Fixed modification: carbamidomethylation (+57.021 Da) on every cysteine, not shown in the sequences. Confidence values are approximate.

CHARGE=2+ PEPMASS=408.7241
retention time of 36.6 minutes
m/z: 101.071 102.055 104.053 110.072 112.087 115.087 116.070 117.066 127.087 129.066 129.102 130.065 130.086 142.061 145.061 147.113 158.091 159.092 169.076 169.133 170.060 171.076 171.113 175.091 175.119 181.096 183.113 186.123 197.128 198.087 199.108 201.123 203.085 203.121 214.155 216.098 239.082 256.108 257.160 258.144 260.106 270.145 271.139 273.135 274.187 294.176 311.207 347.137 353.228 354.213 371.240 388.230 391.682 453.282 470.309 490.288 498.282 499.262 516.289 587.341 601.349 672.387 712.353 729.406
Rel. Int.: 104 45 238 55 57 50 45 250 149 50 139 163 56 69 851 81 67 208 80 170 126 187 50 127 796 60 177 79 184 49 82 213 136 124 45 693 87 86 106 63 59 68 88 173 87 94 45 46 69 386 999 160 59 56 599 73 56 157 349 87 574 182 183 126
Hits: {"SGAMVPVR": 0.99}
PTMs: none
Precursor neutral mass: 815.434 Da
Peptide ends: one end was not made by the enzyme
Residues whose order the peaks leave open: none
Assigned peaks: 371.240 [y3], 145.061 [b2], 175.119 [y1], 216.098 [b3], 470.309 [y4], 601.349 [y5], 354.213 [y3-NH3], 117.066 [a2], 104.053 [imm M], 197.128 [internal-VP], 672.387 [y6], 169.133 [internal-VP-CO], 203.085 [internal-AM], 175.091 [internal-AM-CO], 729.406 [y7], 257.160 [y2-NH3], 101.071 [internal-GA-CO], 274.187 [y2], 353.228 [y3-H2O], 158.091 [y1-NH3], 260.106 [internal-GAM], 112.087 [imm R-NH3], 453.282 [y4-NH3], 129.066 [internal-GA], 198.087 [b3-H2O], 347.137 [b4]

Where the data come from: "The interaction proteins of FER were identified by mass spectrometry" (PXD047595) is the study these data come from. Sample source (organism): Arabidopsis thaliana. Immunoprecipitation-mass spectrometry was used to identify proteins interacting with the receptor-like kinase FERONIA in Arabidopsis, using FER-GFP transgenic plants. A control pull-down was compared with FER-GFP pull-downs at 0 h and 6 h. The sample was digested using trypsin. These are HCD spectra acquired on Q Exactive Plus.